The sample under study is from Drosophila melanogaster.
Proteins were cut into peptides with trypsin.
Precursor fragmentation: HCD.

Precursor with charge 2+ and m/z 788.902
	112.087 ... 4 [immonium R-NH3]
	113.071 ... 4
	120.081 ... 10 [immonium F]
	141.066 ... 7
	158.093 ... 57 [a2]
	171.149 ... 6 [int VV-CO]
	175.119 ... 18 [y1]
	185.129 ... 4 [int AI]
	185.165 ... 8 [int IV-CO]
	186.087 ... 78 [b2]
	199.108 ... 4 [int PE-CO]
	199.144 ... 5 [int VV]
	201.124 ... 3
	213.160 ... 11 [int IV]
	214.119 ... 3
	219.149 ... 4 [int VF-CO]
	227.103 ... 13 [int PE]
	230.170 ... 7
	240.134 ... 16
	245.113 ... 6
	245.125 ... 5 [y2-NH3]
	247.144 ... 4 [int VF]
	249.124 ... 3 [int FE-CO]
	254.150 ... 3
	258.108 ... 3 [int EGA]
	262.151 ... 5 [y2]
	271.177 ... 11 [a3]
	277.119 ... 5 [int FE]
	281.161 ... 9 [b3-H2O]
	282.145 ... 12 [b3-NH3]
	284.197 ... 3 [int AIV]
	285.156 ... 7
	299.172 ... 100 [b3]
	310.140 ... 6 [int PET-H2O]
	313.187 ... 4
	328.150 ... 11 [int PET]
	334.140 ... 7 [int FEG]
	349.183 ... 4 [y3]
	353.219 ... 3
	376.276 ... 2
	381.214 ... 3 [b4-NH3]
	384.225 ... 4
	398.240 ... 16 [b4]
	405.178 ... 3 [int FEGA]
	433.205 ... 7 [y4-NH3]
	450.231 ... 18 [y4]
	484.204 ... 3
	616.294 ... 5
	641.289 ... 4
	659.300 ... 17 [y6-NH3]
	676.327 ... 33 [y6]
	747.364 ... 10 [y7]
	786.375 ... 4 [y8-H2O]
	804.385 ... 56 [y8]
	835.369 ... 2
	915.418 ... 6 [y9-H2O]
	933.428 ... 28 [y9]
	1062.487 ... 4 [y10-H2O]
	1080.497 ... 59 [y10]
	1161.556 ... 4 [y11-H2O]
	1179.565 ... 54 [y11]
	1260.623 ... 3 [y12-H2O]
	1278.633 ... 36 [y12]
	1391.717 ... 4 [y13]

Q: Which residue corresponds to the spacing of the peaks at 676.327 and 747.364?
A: The residue matching the gap of 71.037 is alanine (A), residue mass 71.037.

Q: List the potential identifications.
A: NAIVVFEGAPETSSR
P(correct): 0.99
Other possibilities: none